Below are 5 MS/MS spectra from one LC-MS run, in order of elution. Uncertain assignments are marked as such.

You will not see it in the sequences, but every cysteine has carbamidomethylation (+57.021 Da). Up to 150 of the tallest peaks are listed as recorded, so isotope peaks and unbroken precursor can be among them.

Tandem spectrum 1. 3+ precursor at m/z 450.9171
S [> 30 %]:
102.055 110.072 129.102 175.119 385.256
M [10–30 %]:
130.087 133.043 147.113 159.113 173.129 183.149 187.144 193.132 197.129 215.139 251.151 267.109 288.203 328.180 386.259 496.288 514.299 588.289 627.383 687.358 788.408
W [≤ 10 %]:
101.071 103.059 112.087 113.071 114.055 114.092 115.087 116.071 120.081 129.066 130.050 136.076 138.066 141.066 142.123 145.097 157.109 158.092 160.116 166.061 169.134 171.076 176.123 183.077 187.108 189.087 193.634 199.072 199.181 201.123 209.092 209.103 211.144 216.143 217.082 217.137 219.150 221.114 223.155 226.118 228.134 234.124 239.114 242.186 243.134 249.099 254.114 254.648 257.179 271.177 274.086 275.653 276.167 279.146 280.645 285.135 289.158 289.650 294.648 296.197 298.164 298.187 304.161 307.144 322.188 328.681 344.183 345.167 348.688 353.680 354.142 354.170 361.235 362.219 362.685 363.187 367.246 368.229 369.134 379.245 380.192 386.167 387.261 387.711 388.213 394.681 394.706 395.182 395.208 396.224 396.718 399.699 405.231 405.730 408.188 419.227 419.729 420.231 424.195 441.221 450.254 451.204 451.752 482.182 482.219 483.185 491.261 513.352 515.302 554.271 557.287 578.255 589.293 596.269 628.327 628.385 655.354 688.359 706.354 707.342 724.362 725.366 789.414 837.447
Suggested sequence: KLHESELEPIR
How sure: very strong
Mods: none
Error: -0.6 ppm
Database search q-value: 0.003
Explained peaks: 385.256 y3+; 175.119 y1+; 102.055 immonium E; 110.072 immonium H; 193.132 y3++; 514.299 y4+; 386.259 y3+ M+1; 496.288 y4-H2O+; 288.203 y2+; 627.383 y5+; 353.680 b6-H2O++; 362.685 b6++; 724.362 b6+; 419.227 b7++; 289.650 b5-NH3++; 158.092 y1-NH3+; 368.229 y3-NH3+; 193.634 y3++ M+1; 379.245 b3+; 483.185 int(HESE); 271.177 y2-NH3+; 367.246 y3-H2O+; 515.302 y4+ M+1; 380.192 int(LHE); 176.123 y1+ M+1; 112.087 immonium R-NH3; 706.354 b6-H2O+; 707.342 b6-NH3+; 628.385 y5+ M+1; 837.447 b7+; 254.648 b4++; 354.170 b6-NH3++; 361.235 b3-H2O+; 725.366 b6+ M+1; 363.187 b6++ M+1; 103.059 immonium E M+1; 362.219 b3-NH3+; 289.158 b5-H2O++; 298.164 b5++; 157.109 y1-H2O+; 387.261 y3+ M+2; 242.186 b2+; 491.261 b4-NH3+; 419.729 b7++ M+1; 354.142 int(HES)

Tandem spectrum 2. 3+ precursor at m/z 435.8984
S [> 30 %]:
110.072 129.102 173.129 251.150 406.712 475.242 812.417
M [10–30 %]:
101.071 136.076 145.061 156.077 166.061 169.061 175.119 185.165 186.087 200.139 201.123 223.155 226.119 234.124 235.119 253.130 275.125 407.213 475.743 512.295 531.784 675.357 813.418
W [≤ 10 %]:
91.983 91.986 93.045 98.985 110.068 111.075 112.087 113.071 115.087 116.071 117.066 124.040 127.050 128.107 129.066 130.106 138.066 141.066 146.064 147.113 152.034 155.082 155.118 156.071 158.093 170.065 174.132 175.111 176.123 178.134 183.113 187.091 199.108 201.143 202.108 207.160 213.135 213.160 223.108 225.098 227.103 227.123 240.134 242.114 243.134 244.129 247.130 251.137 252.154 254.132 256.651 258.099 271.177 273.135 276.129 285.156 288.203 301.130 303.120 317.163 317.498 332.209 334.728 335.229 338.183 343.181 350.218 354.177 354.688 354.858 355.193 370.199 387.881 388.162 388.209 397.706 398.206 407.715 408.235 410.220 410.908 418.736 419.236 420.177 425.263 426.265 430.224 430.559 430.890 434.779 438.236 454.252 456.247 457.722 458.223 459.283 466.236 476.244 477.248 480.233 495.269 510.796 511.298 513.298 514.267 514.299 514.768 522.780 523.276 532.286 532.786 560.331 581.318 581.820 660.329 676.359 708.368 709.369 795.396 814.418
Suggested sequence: (carb)-TVLHHYSHLR
How sure: strong
Mods: carbamylation on the N-terminus
Error: -0.3 ppm
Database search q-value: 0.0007
Explained peaks: 110.072 immonium H; 406.712 y6++; 251.150 int(LH); 475.242 y7++; 812.417 y6+; 675.357 y5+; 175.119 y1+; 136.076 immonium Y; 145.061 b1+; 475.743 y7++ M+1; 531.784 y8++; 512.295 y4+; 226.119 b2-H2O+; 275.125 int(HH); 407.213 y6++ M+1; 185.165 int(VL-CO); 813.418 y6+ M+1; 223.155 int(LH-CO); 288.203 y2+; 676.359 y5+ M+1; 425.263 y3+; 213.160 int(VL); 581.318 y9++; 317.163 y7+++; 350.218 int(VLH); 532.286 y8++ M+1; 388.209 int(LHH); 476.244 y7++ M+2; 117.066 a1+; 338.183 y5++; 301.130 int(HY); 273.135 int(HY-CO); 111.075 immonium H M+1; 407.715 y6++ M+2; 430.224 precursor-NH3+++; 158.093 y1-NH3+; 247.130 int(HH-CO); 213.135 y3++; 397.706 b6++; 466.236 y7-H2O++; 581.820 y9++ M+1; 814.418 y6+ M+2; 532.786 y8++ M+2; 252.154 int(LH) M+1; 387.881 y9+++; 388.162 int(HYS); 225.098 int(SH); 256.651 y4++; 513.298 y4+ M+1; 354.858 y8+++; 523.276 y8-NH3++; 317.498 y7+++ M+1; 244.129 b2+; 271.177 y2-NH3+; 398.206 b6++ M+1; 112.087 immonium R-NH3; 408.235 y3-NH3+; 176.123 y1+ M+1; 276.129 int(HH) M+1; 227.123 b2-H2O+ M+1; 430.559 precursor-NH3+++ M+1; 522.780 y8-H2O++; 430.890 precursor-NH3+++ M+2; 514.299 y4+ M+2; 146.064 b1+ M+1; 426.265 y3+ M+1; 495.269 y4-NH3+; 795.396 y6-NH3+

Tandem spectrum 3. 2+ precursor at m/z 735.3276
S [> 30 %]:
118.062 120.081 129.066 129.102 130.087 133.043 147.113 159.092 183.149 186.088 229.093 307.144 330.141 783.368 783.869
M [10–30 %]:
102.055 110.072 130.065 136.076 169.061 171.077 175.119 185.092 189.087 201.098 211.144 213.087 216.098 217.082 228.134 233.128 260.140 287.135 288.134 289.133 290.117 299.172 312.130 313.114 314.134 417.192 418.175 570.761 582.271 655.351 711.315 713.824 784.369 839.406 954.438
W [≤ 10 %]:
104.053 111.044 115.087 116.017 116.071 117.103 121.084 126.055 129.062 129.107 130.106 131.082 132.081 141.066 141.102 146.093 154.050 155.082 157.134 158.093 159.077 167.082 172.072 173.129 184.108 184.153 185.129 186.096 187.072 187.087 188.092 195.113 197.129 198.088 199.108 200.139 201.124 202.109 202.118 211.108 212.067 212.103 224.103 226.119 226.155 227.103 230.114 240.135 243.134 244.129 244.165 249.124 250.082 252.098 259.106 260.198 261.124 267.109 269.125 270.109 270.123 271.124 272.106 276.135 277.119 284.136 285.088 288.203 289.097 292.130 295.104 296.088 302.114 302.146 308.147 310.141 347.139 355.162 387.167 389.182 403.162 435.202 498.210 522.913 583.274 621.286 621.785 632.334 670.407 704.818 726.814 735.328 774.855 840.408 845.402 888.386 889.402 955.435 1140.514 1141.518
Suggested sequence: (carb)-GQTWDKEFQCK
How sure: strong
Mods: carbamylation on the N-terminus
Error: +0.1 ppm
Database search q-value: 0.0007
Explained peaks: 129.102 y1-H2O+; 307.144 y2+; 229.093 b2+; 147.113 y1+; 159.092 immonium W; 130.087 y1-NH3+; 120.081 immonium F; 330.141 b3+; 133.043 immonium C(cam); 312.130 b3-H2O+; 582.271 y4+; 954.438 y7+; 290.117 y2-NH3+; 418.175 y3-NH3+; 289.133 y2-H2O+; 417.192 y3-H2O+; 313.114 b3-NH3+; 711.315 y5+; 201.098 a2+; 570.761 y8++; 839.406 y6+; 102.055 immonium E; 621.286 y9++; 435.202 y3+; 403.162 int(TWD); 1140.514 y8+; 302.146 a3+; 498.210 b4-H2O+; 955.435 y7+ M+1; 840.408 y6+ M+1; 212.067 b2-NH3+; 121.084 immonium F M+1; 583.274 y4+ M+1; 735.328 precursor++; 621.785 y9++ M+1; 308.147 y2+ M+1; 1141.518 y8+ M+1; 726.814 precursor-NH3++; 888.386 b7+

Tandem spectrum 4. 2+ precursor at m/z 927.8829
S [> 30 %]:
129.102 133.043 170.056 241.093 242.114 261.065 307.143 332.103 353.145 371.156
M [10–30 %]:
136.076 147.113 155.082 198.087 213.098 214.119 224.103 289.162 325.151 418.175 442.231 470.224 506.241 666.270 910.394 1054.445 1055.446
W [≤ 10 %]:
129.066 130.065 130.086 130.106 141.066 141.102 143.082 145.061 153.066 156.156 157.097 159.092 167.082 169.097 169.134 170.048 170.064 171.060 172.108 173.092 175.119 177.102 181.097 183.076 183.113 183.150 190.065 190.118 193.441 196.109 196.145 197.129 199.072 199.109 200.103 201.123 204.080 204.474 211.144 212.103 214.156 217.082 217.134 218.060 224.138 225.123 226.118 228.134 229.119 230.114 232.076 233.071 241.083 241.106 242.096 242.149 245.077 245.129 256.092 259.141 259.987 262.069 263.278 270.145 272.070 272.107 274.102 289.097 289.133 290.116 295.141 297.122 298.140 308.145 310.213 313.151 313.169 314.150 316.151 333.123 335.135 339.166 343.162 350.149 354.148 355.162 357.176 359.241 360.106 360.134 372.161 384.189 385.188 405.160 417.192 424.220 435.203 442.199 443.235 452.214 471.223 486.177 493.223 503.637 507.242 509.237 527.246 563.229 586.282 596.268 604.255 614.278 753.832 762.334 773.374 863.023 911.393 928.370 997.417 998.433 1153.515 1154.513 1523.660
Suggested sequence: (carb)-GCAPGSEVGSPFCAQCK
How sure: strong
Mods: carbamylation on the N-terminus
Error: +0.9 ppm
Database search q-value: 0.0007
Explained peaks: 261.065 b2+; 371.156 int(PGSE); 307.143 y2+; 133.043 immonium C(cam); 129.102 y1-H2O+; 332.103 b3+; 242.114 int(PGS); 910.394 y7+; 470.224 int(PGSEV); 1054.445 y9+; 666.270 y5+; 506.241 y4+; 147.113 y1+; 224.103 int(PGS-H2O); 418.175 y3-NH3+; 1055.446 y9+ M+1; 1523.660 y14+; 130.086 y1-NH3+; 604.255 int(PFCAQ); 911.393 y7+ M+1; 1153.515 y10+; 405.160 int(PFC); 233.071 a2+; 417.192 y3-H2O+; 360.134 int(CAQ); 435.203 y3+; 372.161 int(PGSE) M+1; 289.133 y2-H2O+; 997.417 y8+; 1154.513 y10+ M+1; 226.118 int(APG); 486.177 b5+; 262.069 b2+ M+1; 308.145 y2+ M+1; 316.151 int(SEV); 762.334 y14++; 290.116 y2-NH3+; 298.140 int(SEV-H2O); 527.246 int(PGSEVG); 274.102 int(GSE); 130.106 y1-H2O+ M+1; 471.223 int(PGSEV) M+1; 313.151 int(APGS); 507.242 y4+ M+1; 256.092 int(GSE-H2O)

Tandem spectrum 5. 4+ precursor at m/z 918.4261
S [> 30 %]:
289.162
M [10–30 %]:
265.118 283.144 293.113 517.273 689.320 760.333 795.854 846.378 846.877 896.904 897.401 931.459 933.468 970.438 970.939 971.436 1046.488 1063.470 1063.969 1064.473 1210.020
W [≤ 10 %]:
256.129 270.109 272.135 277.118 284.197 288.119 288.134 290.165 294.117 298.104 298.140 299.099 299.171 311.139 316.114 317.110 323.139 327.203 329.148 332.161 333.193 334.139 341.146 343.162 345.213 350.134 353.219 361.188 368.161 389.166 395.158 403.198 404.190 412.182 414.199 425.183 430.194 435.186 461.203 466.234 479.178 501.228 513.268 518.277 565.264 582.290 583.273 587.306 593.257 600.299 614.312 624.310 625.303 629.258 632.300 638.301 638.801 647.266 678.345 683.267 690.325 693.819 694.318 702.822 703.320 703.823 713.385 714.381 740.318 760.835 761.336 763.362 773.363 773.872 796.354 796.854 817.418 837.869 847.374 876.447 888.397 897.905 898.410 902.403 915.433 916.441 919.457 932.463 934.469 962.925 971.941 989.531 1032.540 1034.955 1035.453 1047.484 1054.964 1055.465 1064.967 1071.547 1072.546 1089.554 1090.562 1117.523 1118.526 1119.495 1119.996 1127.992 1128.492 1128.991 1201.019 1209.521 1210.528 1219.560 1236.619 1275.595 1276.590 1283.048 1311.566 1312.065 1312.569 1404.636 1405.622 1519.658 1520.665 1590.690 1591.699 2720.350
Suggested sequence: no peptide assigned

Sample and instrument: Protease: trypsin. Fragment spectra were generated by HCD and measured on Q Exactive.